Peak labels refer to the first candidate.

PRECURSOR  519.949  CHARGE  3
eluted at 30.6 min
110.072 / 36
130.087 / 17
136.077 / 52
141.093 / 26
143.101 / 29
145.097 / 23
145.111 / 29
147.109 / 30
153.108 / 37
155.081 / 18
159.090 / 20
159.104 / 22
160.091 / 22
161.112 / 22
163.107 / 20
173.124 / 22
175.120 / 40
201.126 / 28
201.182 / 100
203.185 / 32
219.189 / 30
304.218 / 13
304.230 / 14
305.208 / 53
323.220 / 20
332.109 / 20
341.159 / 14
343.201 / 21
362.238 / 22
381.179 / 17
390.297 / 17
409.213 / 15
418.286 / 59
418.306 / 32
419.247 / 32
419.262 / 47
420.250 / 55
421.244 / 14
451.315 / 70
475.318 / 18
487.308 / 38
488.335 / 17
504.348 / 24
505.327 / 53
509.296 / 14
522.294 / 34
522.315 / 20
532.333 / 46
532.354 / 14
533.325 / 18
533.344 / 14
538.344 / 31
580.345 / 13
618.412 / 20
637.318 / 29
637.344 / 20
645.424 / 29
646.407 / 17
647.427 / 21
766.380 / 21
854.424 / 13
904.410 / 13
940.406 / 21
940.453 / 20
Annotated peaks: y1+ +R = 175.12 | y3+ +FS = 409.21 | y4+ +I = 522.29 | y5+ +D = 637.32 | y6+ +E = 766.38 | y8+ +SS = 940.45 | b2+ +(itraq8)-IS = 505.33 | b3+ +L = 618.41 | a1+ = 390.30
Proposed peptides: {"(itraq8)-ISLSSEDIFSR": "probable"}
Mods: an iTRAQ 8-plex tag on the N-terminus
Calculated monoisotopic mass: 1556.8353 Da
Matched intensity: 14%
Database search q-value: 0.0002
Precursor neutral mass: 1556.825 Da
Order taken from the database: I1-S2, F9-S10

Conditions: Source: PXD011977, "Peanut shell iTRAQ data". In terms of species, the sample is from Arachis hypogaea. Experimental condition: run type: fraction series; material: shell; extract: high-pH reversed-phase peptide fraction; itraq channels: mixed treatment conditions. Protease used: trypsin. Tandem mass spectra were obtained on TripleTOF 5600.